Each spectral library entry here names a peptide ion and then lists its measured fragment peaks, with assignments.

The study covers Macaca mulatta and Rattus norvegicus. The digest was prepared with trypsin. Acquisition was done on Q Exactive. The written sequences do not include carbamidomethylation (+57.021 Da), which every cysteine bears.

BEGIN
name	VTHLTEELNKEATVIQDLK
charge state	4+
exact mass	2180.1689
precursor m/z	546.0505
m/z	Abund	ion
157.097	75
159.091	74
159.116	58
168.980	59
169.085	445
170.059	60
173.128	217	a_2
175.119	59
179.106	94
183.100	86
183.148	61
185.165	60
193.122	60
201.123	61	b_2
209.117	75
215.137	60	int LT
226.082	60
226.117	120
237.122	102
242.149	226	int IQ
244.091	213	int QD
251.148	75	int HL
260.195	683	y_2
267.158	120
338.182	417	b_3
352.198	80	int THL
357.174	567	int ELN
375.223	215	y_3
412.215	105
423.267	93	a_4
451.263	367	b_4
452.280	64
460.622	74
485.269	353	y_4-H2O
486.252	450	y_4-NH3
503.278	534	y_4
616.363	1000	y_5
624.831	76
639.329	87	b_11-NH3 2+
681.352	94	b_6
683.351	76	b_12 2+
715.435	252	y_6
724.866	93	b_13-H2O 2+
810.399	355	b_7
848.515	70
923.478	108	b_8
1037.524	257	b_9
1054.548	86
END
Chance of being right: 0.99

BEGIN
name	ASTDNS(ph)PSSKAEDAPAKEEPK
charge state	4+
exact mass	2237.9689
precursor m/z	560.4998
m/z	Abund	ion
158.091	25
159.076	106	b_2
171.076	76
175.119	132
189.087	69
199.071	81
200.139	41
217.082	144
226.155	32	y_2-H2O
228.097	84
231.097	37
241.082	148
244.165	343	y_2
246.155	391
256.092	312
259.092	187
274.102	89
316.113	30
346.124	39
355.124	148
355.196	30	y_3-H2O
357.185	26
375.153	32	b_4
375.198	382
385.134	36
399.720	154	y_7 2+
403.145	31
435.239	174	y_8 2+
440.214	25
454.155	32
468.206	28
482.153	32
490.225	1000
500.160	83
542.243	32
551.243	67
555.277	34
592.790	29	y_11 2+
603.309	576
630.264	30
630.354	35	y_5
700.327	94
701.374	81	y_6
702.387	26
715.326	39
717.351	933
741.351	25
784.353	27
786.354	25
792.394	29	y_15 2+
798.435	256	y_7
828.385	131
829.374	111
846.393	684
857.354	27
869.467	72	y_8
875.909	28	y_16 2+
876.423	39
941.413	25
957.426	81	b_10-H3PO4
958.416	43
975.437	182
984.489	35	y_9
1184.577	39	y_11
END
Chance of being right: 0.90

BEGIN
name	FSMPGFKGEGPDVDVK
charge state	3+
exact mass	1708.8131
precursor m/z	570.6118
m/z	Abund	ion
120.081	812	immonium F
129.102	1000	y_1-H2O
130.086	210	y_1-NH3
136.061	112
136.075	128
137.008	112
141.102	103
143.081	179
147.112	381	y_1
155.081	146
162.091	85
168.980	137
169.097	95
173.128	55
175.118	143
185.092	137
185.164	50
197.128	94
199.180	51
200.139	56
201.122	119
207.112	244	a_2
212.103	168
214.119	94
215.138	97
217.097	94	b_2-H2O
228.132	93
230.113	99
233.163	51
235.107	229	b_2
240.096	90
244.165	88
246.181	317	y_2
262.150	139
297.190	260
302.148	54	int PGF
361.206	87	y_3
368.113	86
386.122	332
398.202	92	b_7 2+
398.712	136
430.242	156	int PGFK
440.213	103
442.231	57
460.273	98	y_4
500.231	117
550.255	132
562.350	109
613.317	83
616.304	103	int PGFKGE
628.331	53
634.309	99
635.314	125
672.840	362	y_13 2+
701.394	256
729.371	142	y_7
738.359	51	y_14 2+
796.418	189
830.431	104
883.453	125
885.406	57
915.442	237	y_9
1025.524	319	y_10-H2O
1099.496	239
END
Chance of being right: 0.99

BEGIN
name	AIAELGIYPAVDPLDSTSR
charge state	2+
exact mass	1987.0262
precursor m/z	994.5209
m/z	Abund	ion
157.132	30	a_2
169.096	36	int PA
185.128	138	b_2
201.085	63	int AE
256.164	105	b_3
268.164	29	int PAV
314.169	154	int IAE
355.232	39
371.191	52	int AELG
385.205	193	b_4
439.254	35
442.227	165
450.229	201	y_4
466.266	43
484.276	64
510.295	39
527.316	48	a_6
537.298	37	b_6-H2O
555.312	243	b_6
605.293	37
640.401	58	a_7
668.397	109	b_7
718.379	54
775.391	1000	y_7
890.420	51	y_8
989.493	52	y_9
1060.523	46	y_10
1157.577	920	y_11
1320.634	489	y_12
1433.743	96	y_13
1434.710	62
1490.733	231	y_14
1603.801	53	y_15
END
Chance of being right: 0.99